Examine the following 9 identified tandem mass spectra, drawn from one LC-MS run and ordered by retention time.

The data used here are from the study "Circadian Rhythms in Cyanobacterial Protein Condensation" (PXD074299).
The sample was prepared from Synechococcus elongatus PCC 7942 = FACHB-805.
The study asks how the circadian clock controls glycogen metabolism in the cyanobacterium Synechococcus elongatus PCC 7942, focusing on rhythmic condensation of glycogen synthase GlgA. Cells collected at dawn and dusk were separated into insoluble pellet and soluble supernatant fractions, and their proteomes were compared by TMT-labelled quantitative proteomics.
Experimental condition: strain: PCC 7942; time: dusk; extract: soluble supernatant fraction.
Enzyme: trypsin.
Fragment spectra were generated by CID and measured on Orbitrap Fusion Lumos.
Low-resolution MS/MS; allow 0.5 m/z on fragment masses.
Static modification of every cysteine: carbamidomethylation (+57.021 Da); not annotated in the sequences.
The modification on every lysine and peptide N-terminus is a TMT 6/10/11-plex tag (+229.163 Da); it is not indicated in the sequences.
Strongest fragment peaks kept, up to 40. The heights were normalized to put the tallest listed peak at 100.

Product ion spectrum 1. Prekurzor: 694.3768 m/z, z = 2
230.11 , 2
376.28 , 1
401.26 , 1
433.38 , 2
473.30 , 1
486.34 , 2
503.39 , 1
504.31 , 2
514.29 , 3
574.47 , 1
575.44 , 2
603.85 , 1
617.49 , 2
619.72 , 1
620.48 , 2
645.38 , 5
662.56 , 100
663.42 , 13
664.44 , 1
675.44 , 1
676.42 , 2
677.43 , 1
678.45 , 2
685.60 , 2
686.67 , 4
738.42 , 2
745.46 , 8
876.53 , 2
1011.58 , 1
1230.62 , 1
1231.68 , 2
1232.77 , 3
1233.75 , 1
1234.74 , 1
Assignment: M[Oxidation]CLYAAGK, 0.90
Assigned peaks: 685.60 (prec-H2O++); 433.38 (y2); 575.44 (y4); 504.31 (y3); 376.28 (y1)

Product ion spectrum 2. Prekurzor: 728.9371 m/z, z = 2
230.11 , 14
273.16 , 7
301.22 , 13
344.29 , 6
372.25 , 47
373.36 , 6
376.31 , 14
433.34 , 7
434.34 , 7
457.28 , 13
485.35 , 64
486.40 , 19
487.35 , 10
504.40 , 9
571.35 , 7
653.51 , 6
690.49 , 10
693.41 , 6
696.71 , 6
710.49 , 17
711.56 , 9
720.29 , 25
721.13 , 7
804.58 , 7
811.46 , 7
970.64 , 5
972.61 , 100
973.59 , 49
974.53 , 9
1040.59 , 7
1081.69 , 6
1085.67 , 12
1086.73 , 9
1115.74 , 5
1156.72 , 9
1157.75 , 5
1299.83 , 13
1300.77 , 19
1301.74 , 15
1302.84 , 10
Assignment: AALPANWQK, 0.99
Assigned peaks: 972.61 (y6); 485.35 (b3); 973.59 (y6 13C); 372.25 (b2); 720.29 (prec-H2O++); 376.31 (y1); 457.28 (a3); 301.22 (b1); 1085.67 (y7); 690.49 (y3); 504.40 (y2); 1156.72 (y8); 1086.73 (y7 13C); 804.58 (y4); 273.16 (a1); 344.29 (a2); 1081.69 (b8); 653.51 (b5); 373.36 (b2 13C); 1157.75 (y8 13C)

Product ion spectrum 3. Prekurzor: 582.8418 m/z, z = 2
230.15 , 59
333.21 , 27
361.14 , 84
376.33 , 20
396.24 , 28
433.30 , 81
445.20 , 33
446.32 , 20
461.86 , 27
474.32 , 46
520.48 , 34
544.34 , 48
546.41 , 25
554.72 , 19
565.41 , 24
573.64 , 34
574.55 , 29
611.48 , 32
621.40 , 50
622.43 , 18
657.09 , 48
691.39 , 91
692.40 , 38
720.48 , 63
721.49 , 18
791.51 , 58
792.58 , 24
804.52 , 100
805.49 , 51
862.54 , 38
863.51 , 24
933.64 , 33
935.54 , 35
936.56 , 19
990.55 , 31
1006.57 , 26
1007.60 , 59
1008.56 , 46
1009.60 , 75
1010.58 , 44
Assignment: MLFVAAAGR, 0.99
Assigned peaks: 804.52 (y8); 691.39 (y7); 361.14 (b1); 720.48 (b4); 791.51 (b5); 805.49 (y8 13C); 621.40 (b3); 544.34 (y6); 474.32 (b2); 692.40 (y7 13C); 862.54 (b6); 573.64 (prec-H2O++); 933.64 (b7); 445.20 (y5); 990.55 (b8); 333.21 (a1); 863.51 (b6 13C); 792.58 (b5 13C); 622.43 (b3 13C); 721.49 (b4 13C)

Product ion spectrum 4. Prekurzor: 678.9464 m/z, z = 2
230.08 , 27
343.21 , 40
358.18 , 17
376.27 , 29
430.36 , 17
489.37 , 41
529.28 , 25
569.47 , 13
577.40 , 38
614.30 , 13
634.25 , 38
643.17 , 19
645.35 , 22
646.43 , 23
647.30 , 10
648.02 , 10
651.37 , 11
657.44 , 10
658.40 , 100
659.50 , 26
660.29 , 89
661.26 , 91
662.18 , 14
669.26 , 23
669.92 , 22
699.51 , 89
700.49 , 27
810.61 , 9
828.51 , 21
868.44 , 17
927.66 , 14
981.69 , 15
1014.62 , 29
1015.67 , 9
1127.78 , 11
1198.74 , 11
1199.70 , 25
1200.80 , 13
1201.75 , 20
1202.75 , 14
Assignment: LSVEPILK, 0.99
Assigned peaks: 658.40 (b4); 699.51 (y4); 489.37 (y2); 343.21 (b1); 1014.62 (y7); 376.27 (y1); 700.49 (y4 13C); 659.50 (b4 13C); 529.28 (b3); 669.92 (prec-H2O++); 828.51 (y5); 430.36 (b2); 868.44 (b6); 358.18 (y1-H2O); 981.69 (b7); 927.66 (y6); 1015.67 (y7 13C); 810.61 (y5-H2O)

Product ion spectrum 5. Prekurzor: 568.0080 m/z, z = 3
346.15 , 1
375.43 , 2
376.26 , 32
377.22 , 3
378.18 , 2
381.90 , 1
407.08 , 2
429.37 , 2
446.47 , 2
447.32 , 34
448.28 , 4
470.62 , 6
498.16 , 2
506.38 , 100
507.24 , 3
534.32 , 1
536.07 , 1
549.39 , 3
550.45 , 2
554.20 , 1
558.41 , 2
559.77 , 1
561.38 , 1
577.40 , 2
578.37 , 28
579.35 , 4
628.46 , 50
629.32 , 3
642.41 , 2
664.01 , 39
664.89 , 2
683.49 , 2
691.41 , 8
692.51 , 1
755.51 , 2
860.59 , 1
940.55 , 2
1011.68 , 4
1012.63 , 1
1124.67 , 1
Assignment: INNALGQALMAK, 0.99
Assigned peaks: 506.38 (b8++); 628.46 (b10++); 664.01 (b11++); 447.32 (y2); 376.26 (y1); 578.37 (y3); 691.41 (y4); 579.35 (y3 13C); 448.28 (y2 13C); 1011.68 (b8); 377.22 (y1 13C); 755.51 (b5); 940.55 (b7); 692.51 (y4 13C); 1124.67 (b9); 1012.63 (b8 13C)

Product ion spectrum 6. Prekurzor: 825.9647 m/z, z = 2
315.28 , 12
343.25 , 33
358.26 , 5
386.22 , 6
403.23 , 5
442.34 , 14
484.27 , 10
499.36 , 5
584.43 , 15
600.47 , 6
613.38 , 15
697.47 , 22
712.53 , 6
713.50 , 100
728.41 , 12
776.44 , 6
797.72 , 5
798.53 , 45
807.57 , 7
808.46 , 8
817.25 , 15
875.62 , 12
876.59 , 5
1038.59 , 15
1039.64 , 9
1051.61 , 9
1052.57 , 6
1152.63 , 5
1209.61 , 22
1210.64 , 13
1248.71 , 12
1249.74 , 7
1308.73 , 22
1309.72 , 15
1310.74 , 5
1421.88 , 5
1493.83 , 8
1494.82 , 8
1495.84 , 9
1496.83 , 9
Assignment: LVGTGAFYPLPMR, 0.99
Assigned peaks: 343.25 (b1); 1308.73 (y12); 1209.61 (y11); 1038.59 (b8); 613.38 (y5); 1309.72 (y12 13C); 817.25 (prec-H2O++); 442.34 (b2); 1210.64 (y11 13C); 875.62 (b7); 315.28 (a1); 728.41 (b6); 1248.71 (b10); 1051.61 (y9); 1039.64 (b8 13C); 1249.74 (b10 13C); 1052.57 (y9 13C); 600.47 (b4); 386.22 (y3-NH3); 776.44 (y6); 876.59 (b7 13C); 499.36 (b3); 403.23 (y3); 1152.63 (y10)

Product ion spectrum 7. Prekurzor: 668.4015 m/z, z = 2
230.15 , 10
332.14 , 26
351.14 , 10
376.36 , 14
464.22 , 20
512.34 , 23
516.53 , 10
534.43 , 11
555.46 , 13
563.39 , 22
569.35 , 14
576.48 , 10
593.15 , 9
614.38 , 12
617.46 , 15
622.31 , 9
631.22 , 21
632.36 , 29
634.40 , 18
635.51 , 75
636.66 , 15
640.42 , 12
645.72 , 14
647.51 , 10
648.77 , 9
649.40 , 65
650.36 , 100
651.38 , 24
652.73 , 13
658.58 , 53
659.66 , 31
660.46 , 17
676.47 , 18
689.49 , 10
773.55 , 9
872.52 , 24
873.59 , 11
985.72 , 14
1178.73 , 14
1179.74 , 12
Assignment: SFVLPLQFR, 0.95
Assigned peaks: 872.52 (y7); 563.39 (b3 or y4); 464.22 (b2); 676.47 (b4); 660.46 (y5); 873.59 (y7 13C); 773.55 (y6 or b5)

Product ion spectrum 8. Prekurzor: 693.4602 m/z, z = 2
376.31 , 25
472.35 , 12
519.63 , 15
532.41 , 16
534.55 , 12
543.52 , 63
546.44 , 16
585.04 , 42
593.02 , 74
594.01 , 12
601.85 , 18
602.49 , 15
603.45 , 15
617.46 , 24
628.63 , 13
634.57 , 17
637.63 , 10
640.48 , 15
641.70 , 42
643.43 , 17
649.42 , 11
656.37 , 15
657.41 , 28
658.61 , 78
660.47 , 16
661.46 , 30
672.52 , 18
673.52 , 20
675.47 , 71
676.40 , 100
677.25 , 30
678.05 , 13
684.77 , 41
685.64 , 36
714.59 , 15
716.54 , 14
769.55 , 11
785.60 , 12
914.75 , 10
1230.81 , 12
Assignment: LEALIAGLK, 0.99
Assigned peaks: 543.52 (b3); 684.77 (prec-H2O++); 376.31 (y1); 617.46 (y4); 546.44 (y3); 656.37 (b4); 472.35 (b2); 769.55 (b5); 914.75 (y7)

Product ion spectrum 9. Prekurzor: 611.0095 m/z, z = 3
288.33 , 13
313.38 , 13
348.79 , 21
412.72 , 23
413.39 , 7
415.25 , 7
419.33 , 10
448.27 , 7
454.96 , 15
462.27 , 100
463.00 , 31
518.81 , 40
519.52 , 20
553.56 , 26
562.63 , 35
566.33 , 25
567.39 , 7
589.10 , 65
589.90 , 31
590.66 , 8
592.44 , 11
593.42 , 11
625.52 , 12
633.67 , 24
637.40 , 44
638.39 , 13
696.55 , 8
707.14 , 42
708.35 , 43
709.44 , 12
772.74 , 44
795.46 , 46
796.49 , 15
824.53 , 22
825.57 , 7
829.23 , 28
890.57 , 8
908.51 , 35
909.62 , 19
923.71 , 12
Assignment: ANPLAQVLSAAM[Oxidation]MLR, 0.90; else ANPLAQVLSAAMM[Oxidation]LR, 0.05
The site of the modification is ambiguous.
Assigned peaks (first sequence): 462.27 (b7++); 589.10 (b10-H2O++); 795.46 (y7); 637.40 (y5); 772.74 (b13++); 708.35 (y6); 707.14 (b12++); 518.81 (b8++); 908.51 (y8); 562.63 (b9++); 829.23 (b14++); 553.56 (b9-H2O++); 566.33 (y4); 633.67 (b11++); 824.53 (b6); 348.79 (b5++); 909.62 (y8 13C); 796.49 (y7 13C); 454.96 (y8++); 313.38 (b4++); 288.33 (y2); 638.39 (y5 13C); 625.52 (b4); 923.71 (b7); 709.44 (y6 13C); 419.33 (y3); 696.55 (b5); 890.57 (y8-H2O); 825.57 (b6 13C); 415.25 (b2); 567.39 (y4 13C)